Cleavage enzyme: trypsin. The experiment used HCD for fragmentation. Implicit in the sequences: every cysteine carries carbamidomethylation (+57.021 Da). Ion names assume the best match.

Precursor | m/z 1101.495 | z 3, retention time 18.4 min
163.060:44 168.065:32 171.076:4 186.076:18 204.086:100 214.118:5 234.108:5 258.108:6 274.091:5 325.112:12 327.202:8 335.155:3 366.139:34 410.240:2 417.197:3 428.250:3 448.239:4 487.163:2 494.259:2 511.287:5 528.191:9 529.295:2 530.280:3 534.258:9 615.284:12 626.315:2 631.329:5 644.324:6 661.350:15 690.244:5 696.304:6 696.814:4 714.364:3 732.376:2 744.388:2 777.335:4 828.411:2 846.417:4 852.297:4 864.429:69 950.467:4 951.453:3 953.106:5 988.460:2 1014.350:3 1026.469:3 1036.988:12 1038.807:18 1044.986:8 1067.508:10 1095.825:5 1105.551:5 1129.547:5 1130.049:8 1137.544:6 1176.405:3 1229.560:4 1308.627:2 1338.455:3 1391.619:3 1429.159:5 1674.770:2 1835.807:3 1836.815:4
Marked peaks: y10 950.47 | y21++ 988.46 | y22++ 1036.99 | y24++ 1129.55 | y31++ 1429.16 | y34+++ 1038.81 | prec-NH3+++ 1095.83 | y24++ iso1 1130.05
Top hit: GMP[Oxidation]GSP[Oxidation]GGP[Oxidation]GSDGKPGPP[Oxidation]GSQGESGRP[Oxidation]GPP[Oxidation]GPSGPR
How sure: outside chance, 30%